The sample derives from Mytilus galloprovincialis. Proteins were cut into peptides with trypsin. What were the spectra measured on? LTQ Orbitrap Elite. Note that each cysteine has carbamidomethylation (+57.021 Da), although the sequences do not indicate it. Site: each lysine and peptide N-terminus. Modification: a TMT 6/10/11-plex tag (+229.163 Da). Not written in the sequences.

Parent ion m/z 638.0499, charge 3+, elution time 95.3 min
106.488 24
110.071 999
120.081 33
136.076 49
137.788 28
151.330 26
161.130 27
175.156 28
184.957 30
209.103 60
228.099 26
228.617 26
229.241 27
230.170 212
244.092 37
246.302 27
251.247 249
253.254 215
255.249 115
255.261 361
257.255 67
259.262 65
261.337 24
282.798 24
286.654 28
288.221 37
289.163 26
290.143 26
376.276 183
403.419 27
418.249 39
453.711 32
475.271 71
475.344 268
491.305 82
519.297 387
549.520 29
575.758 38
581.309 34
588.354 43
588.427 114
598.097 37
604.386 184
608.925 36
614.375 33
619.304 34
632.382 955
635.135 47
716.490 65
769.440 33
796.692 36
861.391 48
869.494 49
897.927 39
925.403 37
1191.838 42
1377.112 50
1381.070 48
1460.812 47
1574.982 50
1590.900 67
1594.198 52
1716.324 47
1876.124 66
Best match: TSTIHALNEQIVK (very high, 99%)
PTMs: only the fixed ones; Calculated monoisotopic mass: 1911.1195 Da; Cleavages seen: 8 of 12; Source protein: Ferritin (MGAL_10B061171, A0A8B6GDF2); Location: 29-41; Neutral mass: 1911.128 Da; Stretches of unproven order: T1-S2, A6-E9
Marked peaks: Imm-H = 110.071 | int. HA = 209.103 | intact tag = 230.170 | int. NE = 244.092 | y1 = 376.276 | b2 = 418.249 | y2 = 475.344 | a3 = 491.305 | b3 = 519.297 | y3 = 588.427 | a4 = 604.386 | b4-H2O = 614.375 | b4 = 632.382 | y4 = 716.490 | b5 = 769.440